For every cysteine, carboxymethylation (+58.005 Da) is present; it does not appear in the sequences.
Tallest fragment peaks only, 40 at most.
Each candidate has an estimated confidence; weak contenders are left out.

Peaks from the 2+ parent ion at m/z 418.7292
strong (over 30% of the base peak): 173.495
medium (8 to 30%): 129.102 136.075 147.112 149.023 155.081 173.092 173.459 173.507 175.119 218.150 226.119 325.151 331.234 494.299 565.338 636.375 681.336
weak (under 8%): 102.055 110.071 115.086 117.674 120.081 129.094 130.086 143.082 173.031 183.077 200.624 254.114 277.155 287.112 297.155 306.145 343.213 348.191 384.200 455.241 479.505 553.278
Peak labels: {"y1": 147.112, "y2": 218.150, "y3": 331.234, "y4": 494.299, "y5": 565.338, "y6": 636.375, "y1-H2O": 129.102, "y1-NH3": 130.086, "b2-H2O": 183.077, "b3-H2O": 254.114, "b4-H2O": 325.151, "a1": 102.055, "a2": 173.092, "int(AAY)": 306.145, "int(AYI)": 348.191, "Imm-Y": 136.075}
Hits:
- EAAAYIAK (high, 99%)
Chemical formula: C38H61N9O12; Calculated monoisotopic mass: 835.4440 Da; Precursor error: -0.1 ppm; Bonds covered: 6 of 7; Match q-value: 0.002; Measured neutral mass: 835.444 Da

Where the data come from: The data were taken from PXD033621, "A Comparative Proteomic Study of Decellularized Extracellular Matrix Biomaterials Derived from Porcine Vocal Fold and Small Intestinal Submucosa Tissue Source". The sample was taken from Sus scrofa. Experimental condition: material: vocal fold; treatment: native (not decellularized). Digestion enzyme: trypsin. These spectra were measured on Orbitrap Fusion.